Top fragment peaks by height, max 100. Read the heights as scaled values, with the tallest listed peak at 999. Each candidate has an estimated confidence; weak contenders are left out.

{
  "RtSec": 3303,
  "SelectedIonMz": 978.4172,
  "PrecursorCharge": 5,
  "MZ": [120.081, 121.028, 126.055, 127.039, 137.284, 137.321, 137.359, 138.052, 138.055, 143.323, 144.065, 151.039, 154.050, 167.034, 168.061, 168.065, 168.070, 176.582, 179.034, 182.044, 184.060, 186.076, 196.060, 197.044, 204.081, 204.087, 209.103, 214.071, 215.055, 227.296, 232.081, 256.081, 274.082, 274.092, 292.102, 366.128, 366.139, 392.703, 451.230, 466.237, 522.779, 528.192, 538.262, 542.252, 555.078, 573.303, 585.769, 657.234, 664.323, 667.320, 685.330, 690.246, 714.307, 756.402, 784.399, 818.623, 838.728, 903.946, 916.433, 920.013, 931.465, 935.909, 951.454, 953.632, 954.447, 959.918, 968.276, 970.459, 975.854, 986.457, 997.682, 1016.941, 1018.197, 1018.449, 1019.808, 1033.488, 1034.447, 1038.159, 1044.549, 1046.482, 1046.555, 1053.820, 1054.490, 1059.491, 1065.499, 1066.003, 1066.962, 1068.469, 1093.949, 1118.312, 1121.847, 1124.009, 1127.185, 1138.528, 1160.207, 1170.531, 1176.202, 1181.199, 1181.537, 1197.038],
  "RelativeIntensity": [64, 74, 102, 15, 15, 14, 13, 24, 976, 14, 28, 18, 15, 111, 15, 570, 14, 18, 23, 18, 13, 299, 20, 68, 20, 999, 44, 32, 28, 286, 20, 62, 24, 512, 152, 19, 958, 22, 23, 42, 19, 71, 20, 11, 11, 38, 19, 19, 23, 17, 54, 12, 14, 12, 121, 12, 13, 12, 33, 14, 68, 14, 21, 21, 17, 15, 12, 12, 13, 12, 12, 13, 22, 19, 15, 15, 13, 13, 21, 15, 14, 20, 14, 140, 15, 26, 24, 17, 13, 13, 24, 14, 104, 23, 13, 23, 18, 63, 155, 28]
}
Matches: {"HAELSFVFLTDGVTGN[Glycan:HexNAc4Hex5NeuAc1]DSLHESAHSM[Oxidation]R selected as M+1": "90%"}
Monoisotopic mass: 4886.0493 Da | Bond coverage: 10 of 26 | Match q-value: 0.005 | From protein: Collagen alpha-2(VI) chain (COL6A2, P12110) | Precursor neutral mass: 4887.050 Da (M+1 peak) | Stretches of unproven order: H1-A2, E3-L4, D11-D17, L19-R27
Fragment assignments: 120.081 = immonium F, 138.055 = ox HexNAc fragment, 144.065 = ox HexNAc fragment, 168.065 = ox HexNAc-2H2O, 186.076 = ox HexNAc-H2O, 204.087 = ox HexNAc, 209.103 = b2, 274.092 = ox NeuAc-H2O, 292.102 = ox NeuAc, 366.139 = ox HexHexNAc, 392.703 = b7^2, 451.230 = b4, 466.237 = b8^2, 522.779 = b9^2, 528.192 = ox Hex2HexNAc, 538.262 = b5, 542.252 = y9^2, 573.303 = b10^2, 585.769 = y10^2, 657.234 = ox HexHexNAcNeuAc, 667.320 = b6-H2O, 685.330 = b6, 756.402 = a7, 784.399 = b7, 931.465 = b8, 1044.549 = b9, 1059.491 = Y1^3, 1127.185 = Y2^3, 1170.531 = y10, 1181.199 = Y3^3, 1181.537 = Y3^3 M+1

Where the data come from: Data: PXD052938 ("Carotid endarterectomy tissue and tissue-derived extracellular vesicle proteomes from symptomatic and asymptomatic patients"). Organism of origin: Homo sapiens. Proteolysis was carried out with trypsin. Instrument and fragmentation method: Orbitrap Exploris 480, HCD.